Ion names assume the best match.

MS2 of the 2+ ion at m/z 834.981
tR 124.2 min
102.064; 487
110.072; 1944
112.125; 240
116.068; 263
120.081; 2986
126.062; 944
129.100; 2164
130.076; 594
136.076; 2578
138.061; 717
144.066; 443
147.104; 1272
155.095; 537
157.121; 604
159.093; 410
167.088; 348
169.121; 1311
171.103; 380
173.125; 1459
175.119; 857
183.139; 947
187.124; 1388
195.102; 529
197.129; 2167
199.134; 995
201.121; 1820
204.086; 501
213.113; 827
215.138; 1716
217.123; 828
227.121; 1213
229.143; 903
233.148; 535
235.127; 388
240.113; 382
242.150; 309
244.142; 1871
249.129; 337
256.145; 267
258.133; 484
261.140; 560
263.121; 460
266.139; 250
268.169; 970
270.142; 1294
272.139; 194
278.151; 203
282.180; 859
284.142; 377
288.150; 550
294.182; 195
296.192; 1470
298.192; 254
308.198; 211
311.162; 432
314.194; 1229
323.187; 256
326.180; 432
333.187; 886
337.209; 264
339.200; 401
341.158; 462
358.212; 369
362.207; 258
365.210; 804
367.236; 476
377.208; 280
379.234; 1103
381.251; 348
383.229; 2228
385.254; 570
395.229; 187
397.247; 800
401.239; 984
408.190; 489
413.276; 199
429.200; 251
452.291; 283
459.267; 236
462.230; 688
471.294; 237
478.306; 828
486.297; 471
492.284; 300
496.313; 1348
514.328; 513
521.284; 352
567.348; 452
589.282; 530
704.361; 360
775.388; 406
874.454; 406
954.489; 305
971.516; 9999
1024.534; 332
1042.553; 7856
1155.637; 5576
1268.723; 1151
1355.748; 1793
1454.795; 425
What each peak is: 175.12 y1 +R, 333.19 y3 +GT, 462.23 y4 +E, 704.36 y6 +LE, 775.39 y7 +A, 874.45 y8 +V, 971.52 y9 +P, 1042.55 y10 +A, 1155.64 y11 +I, 1268.72 y12 +L, 1355.75 y13 +S, 215.14 b2 +IT, 401.24 b4 +VS, 514.33 b5 +L, 954.49 y9-17, 1024.53 y10-18, 197.13 b2-18, 296.19 b3-18, 383.23 b4-18, 496.31 b5-18, 201.12 int. TV, 282.18 int. IAP, 339.20 int. APVA, 381.25 int. IAPV, 413.28 int. VSLI, 429.20 int. LEEG
Likeliest peptide: ITVSLIAPVALEEGTR [secure, 99%]
Modified residues: none | Explained intensity: 47% | Bond coverage: 12 of 15 | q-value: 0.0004 | Species: Campylobacter jejuni | Order taken from the database: I1-T2, L11-E12, G14-T15

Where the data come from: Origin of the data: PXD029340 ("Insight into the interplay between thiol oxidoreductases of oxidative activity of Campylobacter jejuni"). Sample species: Campylobacter jejuni subsp. jejuni 81116. The sample: strain: 81116; genome: CP000814; material: cells; extract: periplasmic proteins (osmotic shock, TCA precipitation); medium: BHI with 5% fetal bovine serum; time: 16-18 h; setting: microaerobic, 37 °C. Proteins were proteolysed with trypsin. Instrument of acquisition: Q Exactive.